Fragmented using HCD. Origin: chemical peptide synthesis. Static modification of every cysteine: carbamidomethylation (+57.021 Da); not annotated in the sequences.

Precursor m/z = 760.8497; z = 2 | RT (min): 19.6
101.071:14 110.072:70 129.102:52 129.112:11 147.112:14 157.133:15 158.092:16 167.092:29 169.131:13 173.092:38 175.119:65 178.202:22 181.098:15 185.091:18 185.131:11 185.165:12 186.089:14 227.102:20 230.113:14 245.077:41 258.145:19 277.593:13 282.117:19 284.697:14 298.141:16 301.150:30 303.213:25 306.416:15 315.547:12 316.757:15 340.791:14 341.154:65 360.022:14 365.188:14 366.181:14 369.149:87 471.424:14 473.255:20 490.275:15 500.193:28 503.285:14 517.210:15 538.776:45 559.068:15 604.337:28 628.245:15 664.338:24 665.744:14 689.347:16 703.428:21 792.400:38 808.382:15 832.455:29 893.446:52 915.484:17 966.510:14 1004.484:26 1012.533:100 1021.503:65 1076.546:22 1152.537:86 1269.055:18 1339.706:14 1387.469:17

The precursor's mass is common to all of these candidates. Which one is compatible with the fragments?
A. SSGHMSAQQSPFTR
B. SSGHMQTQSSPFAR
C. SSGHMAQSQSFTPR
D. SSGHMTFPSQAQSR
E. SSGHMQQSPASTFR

B - SSGHMQTQSSPFAR.

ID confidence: 99%
Marked peaks: 101.07 = immonium Q, 110.07 = immonium H, 129.11 = immonium R, 158.09 = y1-NH3+, 175.12 = y1+, 282.12 = int. SGH, 341.15 = a4+, 369.15 = b4+, 473.26 = y4-NH3+, 490.28 = y4+, 500.19 = b5+, 628.25 = b6+, 664.34 = y6+, 792.40 = y7+, 893.45 = y8+, 1004.48 = y9-NH3+, 1021.50 = y9+, 1152.54 = y10+